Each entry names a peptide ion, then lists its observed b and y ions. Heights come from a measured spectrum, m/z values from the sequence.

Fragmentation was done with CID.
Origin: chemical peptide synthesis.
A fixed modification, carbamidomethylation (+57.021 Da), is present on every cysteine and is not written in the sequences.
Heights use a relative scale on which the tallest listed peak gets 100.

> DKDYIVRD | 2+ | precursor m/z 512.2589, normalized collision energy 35
244.129 12 b2
290.146 10 y2
359.156 24 b3
389.214 23 y3
390.698 6 y6²⁺
445.740 47 b7²⁺
454.745 63 y7²⁺
502.298 37 y4
522.219 4 b4
635.304 10 b5
665.362 60 y5
734.372 5 b6
780.389 100 y6
890.473 2 b7

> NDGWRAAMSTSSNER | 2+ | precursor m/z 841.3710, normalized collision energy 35
592.269 1 y5
629.279 1 b5
693.316 2 y6
726.836 100 y13²⁺
780.348 3 y7
784.350 1 y14²⁺
902.394 1 b8
911.389 2 y8
982.426 2 y9
1053.463 5 y10
1507.623 3 b14

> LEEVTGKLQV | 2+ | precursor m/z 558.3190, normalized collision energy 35
243.134 39 b2
246.145 5 y2
323.200 2 y6²⁺
359.229 8 y3
372.177 29 b3
372.734 4 y7²⁺
435.750 3 b8²⁺
437.256 7 y8²⁺
471.245 39 b4
487.324 6 y4
499.779 100 b9²⁺
501.777 6 y9²⁺
544.345 65 y5
572.293 18 b5
629.314 6 b6
645.393 78 y6
744.461 28 y7
757.409 14 b7
870.493 20 b8
873.504 56 y8
998.552 11 b9
1002.547 1 y9

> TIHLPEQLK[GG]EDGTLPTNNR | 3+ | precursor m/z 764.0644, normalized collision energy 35
289.162 1 y2
352.198 17 b3
357.698 1 y6²⁺
403.205 2 y3
410.222 1 b7²⁺
436.733 3 y8²⁺
465.282 18 b4
466.764 6 b8²⁺
494.246 2 y9²⁺
504.252 4 y4
562.335 2 b5
587.833 10 b9²⁺
601.305 100 y5
652.354 7 b10²⁺
679.837 10 y11²⁺
691.377 8 b6
709.867 24 b11²⁺
714.389 20 y6
736.379 9 y12²⁺
738.378 13 b12²⁺
788.902 6 b13²⁺
800.408 3 y13²⁺
815.437 8 y7
819.436 8 b7
845.444 34 b14²⁺
864.929 2 y14²⁺
872.458 19 y8
913.456 44 y15²⁺
932.520 13 b8
944.494 3 b16²⁺
969.998 25 y16²⁺
987.485 12 y9
1001.516 3 b17²⁺
1038.527 16 y17²⁺
1058.537 3 b18²⁺
1095.069 1 y18²⁺
1116.528 8 y10
1174.658 3 b9
1303.700 1 b10
1475.749 1 b12

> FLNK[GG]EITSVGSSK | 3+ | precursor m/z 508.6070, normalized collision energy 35
147.113 1 y1
234.145 4 y2
239.137 1 y5²⁺
261.160 17 b2
282.653 5 y6²⁺
309.174 1 b4²⁺
321.177 7 y3
333.177 21 y7²⁺
373.695 13 b5²⁺
375.203 6 b3
378.198 78 y4
389.719 12 y8²⁺
430.237 52 b6²⁺
454.240 3 y9²⁺
477.267 37 y5
480.761 67 b7²⁺
524.277 16 b8²⁺
564.299 86 y6
573.811 25 b9²⁺
575.309 7 y10²⁺
602.322 10 b10²⁺
617.341 5 b4
632.331 76 y11²⁺
645.838 3 b11²⁺
665.346 100 y7
688.873 4 y12²⁺
689.354 6 b12²⁺
746.383 23 b5
778.430 9 y8
859.467 17 b6
907.473 1 y9
960.515 3 b7
1047.547 1 b8

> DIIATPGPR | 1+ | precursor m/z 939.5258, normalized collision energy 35
413.239 1 b4
426.246 13 y4
514.287 1 b5
527.294 4 y5
598.331 3 y6
711.415 3 y7
824.499 100 y8

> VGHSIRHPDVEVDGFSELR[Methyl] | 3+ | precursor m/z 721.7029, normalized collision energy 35
216.134 2 y3²⁺
294.156 8 b3
302.219 27 y2
325.690 1 b6²⁺
381.188 6 b4
394.220 7 b7²⁺
419.209 3 y7²⁺
431.261 4 y3
442.746 5 b8²⁺
494.272 4 b5
500.260 47 b9²⁺
518.293 12 y4
533.264 2 y9²⁺
549.794 26 b10²⁺
582.798 2 y10²⁺
614.315 100 b11²⁺
640.312 2 y11²⁺
650.373 26 b6
663.849 76 b12²⁺
665.362 15 y5
688.838 66 y12²⁺
749.873 13 b14²⁺
757.368 7 y13²⁺
787.432 49 b7
823.408 21 b15²⁺
835.418 18 y14²⁺
837.410 61 y7
866.924 5 b16²⁺
884.485 3 b8
891.960 29 y15²⁺
931.445 35 b17²⁺
935.476 66 y16²⁺
936.479 51 y8
987.987 7 b18²⁺
999.512 5 b9
1004.006 2 y17²⁺
1032.516 2 y18²⁺
1065.521 21 y9
1098.580 2 b10
1164.589 23 y10
1227.623 3 b11
1279.616 2 y11
1376.669 3 y12

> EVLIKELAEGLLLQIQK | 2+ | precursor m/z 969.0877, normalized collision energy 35
275.171 2 y2
342.202 16 b3
388.255 11 y3
455.286 7 b4
513.297 2 b9²⁺
516.314 37 y4
521.319 3 y9²⁺
541.808 2 b10²⁺
556.837 2 y10²⁺
583.381 5 b5
598.350 3 b11²⁺
613.379 12 y11²⁺
629.398 36 y5
654.892 5 b12²⁺
711.434 8 b13²⁺
712.424 16 b6
741.948 19 y13²⁺
742.482 71 y6
798.490 29 y14²⁺
825.508 38 b7
855.032 19 y15²⁺
855.566 40 y7
896.035 11 b16²⁺
896.545 20 b8
904.566 5 y16²⁺
912.588 100 y8
1025.588 42 b9
1041.630 42 y9
1082.609 8 b10
1112.667 73 y10
1195.693 36 b11
1225.751 40 y11
1308.777 36 b12
1354.794 46 y12
1421.861 36 b13
1482.889 37 y13
1549.920 15 b14
1595.973 3 y14
1663.004 24 b15
1791.063 4 b16

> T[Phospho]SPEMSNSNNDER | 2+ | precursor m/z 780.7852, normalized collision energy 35
304.162 9 y2
419.188 6 y3
424.678 1 y7²⁺
495.149 2 b4
533.231 11 y4
598.236 1 y10²⁺
626.189 3 b5
647.274 100 y5
690.278 17 y12²⁺
713.221 2 b6
734.306 11 y6
827.264 1 b7
848.349 8 y7
935.381 20 y8
1066.422 9 y9
1142.382 3 b10
1195.464 3 y10
1257.409 2 b11
1292.517 3 y11
1379.549 2 y12
1386.452 4 b12

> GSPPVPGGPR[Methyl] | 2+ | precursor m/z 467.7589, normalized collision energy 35
395.732 100 y8²⁺
438.235 6 b5
497.283 7 y5
693.404 4 y7

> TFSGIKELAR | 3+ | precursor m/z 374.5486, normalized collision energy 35
175.119 3 y1
246.156 1 y2
249.123 10 b2
308.692 11 y5²⁺
317.682 1 b6²⁺
359.240 3 y3
365.235 3 y6²⁺
393.745 3 y7²⁺
437.261 100 y8²⁺
438.745 9 b8²⁺
488.283 8 y4
510.795 13 y9²⁺

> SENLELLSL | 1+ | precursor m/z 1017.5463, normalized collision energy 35
331.125 1 b3
444.209 3 b4
445.302 2 y4
573.251 11 b5
574.345 3 y5
686.336 33 b6
687.429 3 y6
799.420 100 b7
801.472 2 y7
886.452 78 b8

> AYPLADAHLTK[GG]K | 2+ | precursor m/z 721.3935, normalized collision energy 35
332.160 1 b3
389.251 2 y2
445.245 1 b4
490.298 4 y3
499.275 3 y8²⁺
516.282 2 b5
527.272 1 b10²⁺
603.382 4 y4
604.343 100 y10²⁺
631.309 1 b6
648.341 3 b11²⁺
685.875 6 y11²⁺
702.346 1 b7
740.441 4 y5
811.478 6 y6
839.405 2 b8
926.505 6 y7
952.489 3 b9
997.543 6 y8
1053.536 1 b10
1110.627 1 y9
1207.679 5 y10
1295.674 1 b11

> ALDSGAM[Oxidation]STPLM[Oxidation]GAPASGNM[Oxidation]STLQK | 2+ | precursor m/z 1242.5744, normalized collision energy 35
515.246 1 b6
576.335 2 y5
662.281 4 b7
723.371 2 y6
749.313 2 b8
817.897 2 y16²⁺
837.413 2 y7
850.361 11 b9
894.435 8 y8
981.467 15 y9
985.455 4 y19²⁺
1020.974 1 y20²⁺
1049.484 3 y21²⁺
1052.504 2 y10
1060.498 5 b11
1093.000 9 y22²⁺
1149.557 100 y11
1150.514 22 y23²⁺
1207.533 9 b12
1220.594 6 y12
1264.555 2 b13
1277.615 23 y13
1335.592 32 b14
1424.651 15 y14
1503.682 7 b16
1537.735 1 y15
1590.714 4 b17
1634.788 80 y16
1735.835 7 y17
1761.778 2 b19
1822.867 7 y18